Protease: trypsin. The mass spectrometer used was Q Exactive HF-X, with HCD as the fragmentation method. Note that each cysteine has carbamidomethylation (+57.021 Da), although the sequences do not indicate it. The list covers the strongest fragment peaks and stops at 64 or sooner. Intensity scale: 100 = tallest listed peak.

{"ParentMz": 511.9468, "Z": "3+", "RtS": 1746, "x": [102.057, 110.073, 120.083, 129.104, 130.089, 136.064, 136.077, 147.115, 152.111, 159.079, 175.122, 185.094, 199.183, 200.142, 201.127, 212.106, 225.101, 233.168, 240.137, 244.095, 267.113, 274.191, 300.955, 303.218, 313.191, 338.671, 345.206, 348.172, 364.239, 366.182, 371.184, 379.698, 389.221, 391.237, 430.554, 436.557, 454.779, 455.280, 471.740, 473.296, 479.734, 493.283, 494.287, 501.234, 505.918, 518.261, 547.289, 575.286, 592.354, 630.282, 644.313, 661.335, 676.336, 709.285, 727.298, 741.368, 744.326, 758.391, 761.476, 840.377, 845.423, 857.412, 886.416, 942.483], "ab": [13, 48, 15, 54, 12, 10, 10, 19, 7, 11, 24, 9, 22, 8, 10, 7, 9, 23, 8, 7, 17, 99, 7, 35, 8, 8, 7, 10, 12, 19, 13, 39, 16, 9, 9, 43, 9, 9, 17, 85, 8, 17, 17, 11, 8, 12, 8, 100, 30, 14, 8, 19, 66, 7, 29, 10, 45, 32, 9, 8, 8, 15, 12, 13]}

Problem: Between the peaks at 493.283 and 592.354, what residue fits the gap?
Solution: gap=99.071; residue=valine (V); residue mass=99.068

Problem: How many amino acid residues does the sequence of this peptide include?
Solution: Number of residues: 13.

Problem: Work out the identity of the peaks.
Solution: 102.06 is immonium E, 110.07 is immonium H, 152.11 is y2 2+, 175.12 is y1, 199.18 is a2, 303.22 is y2, 345.21 is b6 2+, 348.17 is internal HEV-H2O, 364.24 is b3, 366.18 is internal HEV, 371.18 is y6-NH3 2+, 379.70 is y6 2+, 436.56 is y11 3+, 471.74 is y8 2+, 493.28 is b4, 547.29 is y4, 592.35 is b5, 644.31 is y5-NH3, 661.34 is y5, 741.37 is y6-NH3, 758.39 is y6, 845.42 is y7, 942.48 is y8

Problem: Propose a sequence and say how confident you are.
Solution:
  LIHEVPSPNEDKR (prob. 99%)